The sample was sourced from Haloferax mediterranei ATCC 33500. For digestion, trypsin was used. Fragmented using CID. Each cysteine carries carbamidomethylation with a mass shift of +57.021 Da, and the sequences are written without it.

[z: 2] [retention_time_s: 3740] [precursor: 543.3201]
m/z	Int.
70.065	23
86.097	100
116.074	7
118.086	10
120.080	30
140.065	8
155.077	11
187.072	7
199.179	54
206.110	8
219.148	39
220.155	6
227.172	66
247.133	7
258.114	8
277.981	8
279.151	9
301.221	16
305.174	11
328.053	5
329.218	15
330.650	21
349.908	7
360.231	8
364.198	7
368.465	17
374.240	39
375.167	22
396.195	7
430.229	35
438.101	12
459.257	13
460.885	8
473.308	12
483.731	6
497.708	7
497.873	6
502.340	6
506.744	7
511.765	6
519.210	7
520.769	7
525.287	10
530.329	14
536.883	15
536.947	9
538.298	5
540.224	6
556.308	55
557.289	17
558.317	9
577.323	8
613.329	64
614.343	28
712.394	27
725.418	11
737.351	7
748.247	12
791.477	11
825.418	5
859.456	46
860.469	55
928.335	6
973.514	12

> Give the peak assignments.
305.174 (y3 +TGK); 459.257 (y5 +PG); 556.308 (y6 +P); 613.329 (y7 +G); 712.394 (y8 +V); 859.456 (y9 +F); 430.229 (y9²⁺); 227.172 (b2 +IL); 374.240 (b3 +F); 473.308 (b4 +V); 530.329 (b5 +G); 538.298 (y6-H2O); 199.179 (a2); 70.065 (imm P); 86.097 (imm L/I); 120.080 (imm F)

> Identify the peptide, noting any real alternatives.
ILFVGPPGTGK (prob. 99%)

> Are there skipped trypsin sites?
The peptide contains none.

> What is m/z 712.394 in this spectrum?
What appears at m/z 712.394 is y8, namely the last 8 residues (VGPPGTGK), charge 1+.

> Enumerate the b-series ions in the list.
b2, b3, b4 and b5.